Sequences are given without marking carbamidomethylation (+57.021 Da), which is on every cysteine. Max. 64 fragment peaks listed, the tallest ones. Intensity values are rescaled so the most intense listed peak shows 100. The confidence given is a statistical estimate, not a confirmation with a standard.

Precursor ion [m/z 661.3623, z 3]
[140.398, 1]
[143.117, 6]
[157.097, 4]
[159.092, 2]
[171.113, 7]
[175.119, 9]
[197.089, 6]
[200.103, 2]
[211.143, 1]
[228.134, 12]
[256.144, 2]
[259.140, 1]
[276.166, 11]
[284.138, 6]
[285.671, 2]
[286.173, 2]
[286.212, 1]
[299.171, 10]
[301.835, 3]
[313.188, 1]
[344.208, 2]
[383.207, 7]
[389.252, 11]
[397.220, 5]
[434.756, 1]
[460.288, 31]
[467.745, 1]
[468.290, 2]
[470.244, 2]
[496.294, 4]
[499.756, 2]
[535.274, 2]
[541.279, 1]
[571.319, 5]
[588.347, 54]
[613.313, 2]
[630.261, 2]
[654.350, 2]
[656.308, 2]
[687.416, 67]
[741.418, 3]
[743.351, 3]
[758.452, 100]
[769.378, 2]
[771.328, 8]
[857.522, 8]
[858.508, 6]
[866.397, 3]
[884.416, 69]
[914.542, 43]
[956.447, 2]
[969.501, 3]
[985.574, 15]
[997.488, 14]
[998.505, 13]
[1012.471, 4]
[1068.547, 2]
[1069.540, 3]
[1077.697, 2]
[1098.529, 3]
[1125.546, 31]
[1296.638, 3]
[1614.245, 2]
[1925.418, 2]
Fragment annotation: y1 +R = 175.119, y2 +T = 276.166, y3 +L = 389.252, y4 +A = 460.288, y5 +Q = 588.347, y6 +V = 687.416, y6++ = 344.208, y7 +A = 758.452, y8 +V = 857.522, y9 +G = 914.542, y10 +A = 985.574, b2 +IP = 211.143, b3 +W = 397.220, b4 +V = 496.294, b6 +SA = 654.350, b7 +D = 769.378, b8 +D = 884.416, b9 +I = 997.488, b10 +A = 1068.547, b11 +G = 1125.546, y2-NH3 = 259.140, y5-NH3 = 571.319, y5-H2O++ = 285.671, y7-NH3 = 741.418, b8-H2O = 866.397, a9 = 969.501, int. VA-CO = 143.117, int. GV = 157.097, int. VA = 171.113, int. QA = 200.103, int. VQ = 228.134, int. PW-CO = 256.144, int. PW = 284.138, int. AVQ = 299.171, int. QAL = 313.188, int. PWV = 383.207, int. PWVSA = 541.279, int. PWVSAD = 656.308, Imm-W = 159.092
Rank 1: IPWVSADDIAGVAVQALTR
ID confidence: 99%
Next best: none found
Molecular formula: C89H144N24O27; Calculated monoisotopic mass: 1981.0633 Da; Intensity explained: 88%; Bonds covered: 16 of 18; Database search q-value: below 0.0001; Protein: Uncharacterized protein (SMACR_05172, A0A8S8ZQX4)

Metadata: The sample material stems from Sordaria macrospora. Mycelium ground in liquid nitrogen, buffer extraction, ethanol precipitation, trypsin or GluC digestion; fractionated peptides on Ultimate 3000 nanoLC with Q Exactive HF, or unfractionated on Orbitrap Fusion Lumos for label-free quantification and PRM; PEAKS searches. Sample details: strain: R19027 (wild type); genotype: wild type; genome: PRJNA391581; material: mycelium; time: 7 days; medium: BMM liquid medium; method: trypsin digestion, pH 8. The protein sample was treated with trypsin for digestion.